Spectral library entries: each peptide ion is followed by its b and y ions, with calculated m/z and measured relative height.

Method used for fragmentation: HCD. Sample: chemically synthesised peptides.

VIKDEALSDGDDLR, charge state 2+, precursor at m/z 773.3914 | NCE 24
175.119=40 = y1, 213.160=70 = b2
288.203=430 = y2, 341.255=40 = b3
403.230=60 = y3, 456.282=130 = b4
518.257=20 = y4, 575.278=170 = y5
585.324=100 = b5, 656.361=120 = b6
667.315=1000 = y12²⁺, 690.305=110 = y6
723.857=130 = y13²⁺, 769.445=190 = b7
777.337=390 = y7, 856.477=70 = b8
890.421=240 = y8, 961.458=210 = y9
971.504=80 = b9, 1090.501=150 = y10
1143.553=40 = b11, 1205.528=420 = y11
1258.580=240 = b12, 1333.623=130 = y12
1371.664=20 = b13

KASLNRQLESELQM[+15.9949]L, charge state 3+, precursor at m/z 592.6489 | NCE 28
132.102=120 = y1, 200.139=20 = b2
279.137=500 = y2, 407.196=30 = y3
456.275=30 = b8²⁺, 520.280=10 = y4
520.796=90 = b9²⁺, 564.312=60 = b10²⁺
628.833=750 = b11²⁺, 685.375=720 = b12²⁺
749.405=1000 = b13²⁺, 822.922=210 = b14²⁺
911.542=20 = b8, 1040.585=20 = b9
1256.659=20 = b11, 1369.743=20 = b12

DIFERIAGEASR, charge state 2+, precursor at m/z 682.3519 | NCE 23
175.119=70 = y1, 229.118=20 = b2
262.151=10 = y2, 333.188=200 = y3
376.187=20 = b3, 430.241=180 = y8²⁺
494.762=10 = y9²⁺, 519.252=40 = y5
568.296=20 = y10²⁺, 590.289=40 = y6
624.838=1000 = y11²⁺, 661.330=70 = b5
703.373=50 = y7, 774.414=20 = b6
845.452=20 = b7, 1031.516=90 = b9
1102.553=20 = b10, 1189.585=40 = b11

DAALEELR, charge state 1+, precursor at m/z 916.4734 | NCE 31
175.119=430 = y1, 187.071=40 = b2
258.108=250 = b3, 288.203=430 = y2
371.193=160 = b4, 417.246=220 = y3
500.235=120 = b5, 629.278=120 = b6
730.409=40 = y6, 742.362=30 = b7
801.446=1000 = y7

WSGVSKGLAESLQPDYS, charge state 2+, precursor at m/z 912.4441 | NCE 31
269.113=260 = y2, 274.119=60 = b2
331.140=50 = b3, 384.140=40 = y3
430.208=50 = b4, 481.193=1000 = y4
517.241=20 = b5, 551.780=40 = b11²⁺
608.322=10 = b12²⁺, 609.251=40 = y5
645.336=50 = b6, 672.351=30 = b13²⁺
702.357=30 = b7, 815.441=80 = b8
886.478=90 = b9, 1015.521=80 = b10
1102.553=70 = b11, 1215.637=100 = b12
1307.648=20 = y12, 1343.695=340 = b13
1394.680=20 = y13

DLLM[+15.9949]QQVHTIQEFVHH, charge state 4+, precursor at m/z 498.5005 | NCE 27
156.077=549 = y1, 196.606=33 = y3²⁺
229.118=527 = b2, 270.140=66 = y4²⁺
293.136=77 = y2, 342.202=121 = b3
392.204=132 = y3, 501.588=55 = y12³⁺
539.273=198 = y4, 550.600=439 = y13³⁺
574.286=88 = y9²⁺, 588.295=1000 = y14³⁺
668.315=154 = y5, 687.849=99 = y11²⁺
751.879=253 = y12²⁺, 825.396=110 = y13²⁺

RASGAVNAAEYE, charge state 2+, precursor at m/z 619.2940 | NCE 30
148.060=190 = y1, 271.656=20 = b6²⁺
311.124=600 = y2, 328.677=80 = b7²⁺
364.196=370 = b8²⁺, 399.714=160 = b9²⁺
440.166=20 = y3, 443.236=40 = b5
464.236=40 = b10²⁺, 511.203=10 = y4
542.305=100 = b6, 656.347=160 = b7
727.385=180 = b8, 798.422=290 = b9
927.464=1000 = b10, 1090.528=70 = b11

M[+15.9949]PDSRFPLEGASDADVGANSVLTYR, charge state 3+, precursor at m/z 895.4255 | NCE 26
175.119=50 = y1, 245.095=30 = b2
338.182=50 = y2, 360.122=20 = b3
439.230=110 = y3, 447.154=20 = b4
480.734=20 = b8²⁺, 540.296=30 = y10²⁺
545.255=80 = b9²⁺, 552.314=160 = y4
573.766=100 = b10²⁺, 603.255=40 = b5
609.285=110 = b11²⁺, 651.382=70 = y5
652.801=90 = b12²⁺, 710.314=190 = b13²⁺
738.414=120 = y6, 745.833=60 = b14²⁺
750.324=100 = b6, 803.346=510 = b15²⁺
847.377=10 = b7, 852.457=220 = y7
852.880=100 = b16²⁺, 881.391=50 = b17²⁺
916.910=30 = b18²⁺, 923.495=170 = y8
960.461=90 = b8, 967.976=20 = y19²⁺
980.516=1000 = y9, 1017.447=20 = b20²⁺
1079.584=230 = y10, 1089.503=110 = b9
1146.525=40 = b10, 1163.077=30 = y22²⁺
1194.611=220 = y11, 1217.562=90 = b11
1220.591=20 = y23²⁺, 1265.648=100 = y12
1269.117=20 = y24²⁺, 1304.594=20 = b12
1380.675=70 = y13, 1419.621=40 = b13
1467.707=60 = y14, 1490.658=20 = b14
1538.745=10 = y15, 1595.766=30 = y16
1605.685=40 = b15, 1704.753=20 = b16

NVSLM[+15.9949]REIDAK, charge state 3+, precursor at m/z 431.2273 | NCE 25
147.113=60 = y1, 214.119=110 = b2
218.150=370 = y2, 333.177=40 = y3
366.206=30 = y6²⁺, 439.724=50 = y7²⁺
446.261=20 = y4, 496.266=110 = y8²⁺
539.782=1000 = y9²⁺, 589.316=90 = y10²⁺

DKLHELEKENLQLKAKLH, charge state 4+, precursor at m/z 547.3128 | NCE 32
156.077=1000 = y1, 244.129=121 = b2
269.161=110 = y2, 298.698=44 = y5²⁺
312.161=44 = b5²⁺, 355.240=22 = y6²⁺
357.213=99 = b3, 368.703=44 = b6²⁺
397.256=33 = y3, 433.224=55 = b7²⁺
441.270=66 = y11³⁺, 468.293=154 = y4
484.284=22 = y12³⁺, 494.272=77 = b4
497.272=55 = b8²⁺, 521.979=88 = y13³⁺
532.832=66 = y9²⁺, 561.793=33 = b9²⁺
564.993=66 = y14³⁺, 596.388=99 = y5
597.354=132 = y10²⁺, 610.679=428 = y15³⁺
618.815=44 = b10²⁺, 623.315=66 = b5
648.374=494 = y16³⁺, 661.401=154 = y11²⁺
675.357=77 = b11²⁺, 677.725=88 = b17³⁺
709.472=99 = y6, 725.922=66 = y12²⁺
736.399=44 = b6, 739.386=33 = b12²⁺
782.464=77 = y13²⁺, 846.986=132 = y14²⁺

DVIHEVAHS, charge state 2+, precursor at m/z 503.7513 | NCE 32
106.050=20 = y1, 215.103=520 = b2
243.109=370 = y2, 314.146=180 = y3
328.187=20 = b3, 340.162=1000 = y6²⁺
396.704=520 = y7²⁺, 413.214=210 = y4
446.238=40 = y8²⁺, 451.230=160 = b8²⁺
465.246=180 = b4, 542.257=450 = y5
594.288=330 = b5, 679.316=810 = y6
693.357=350 = b6, 764.394=550 = b7
792.400=220 = y7

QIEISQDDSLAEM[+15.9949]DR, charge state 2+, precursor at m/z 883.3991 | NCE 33
175.119=410 = y1, 242.150=590 = b2
290.146=100 = y2, 371.193=890 = b3
437.181=230 = y3, 484.277=90 = b4
566.224=270 = y4, 571.309=30 = b5
598.248=20 = y10²⁺, 637.261=480 = y5
641.764=20 = y11²⁺, 698.306=20 = y12²⁺
750.345=170 = y6, 819.370=40 = y14²⁺
837.377=400 = y7, 952.404=320 = y8
1016.453=10 = b9, 1067.431=480 = y9
1195.490=260 = y10, 1282.522=1000 = y11
1395.606=290 = y12, 1524.648=330 = y13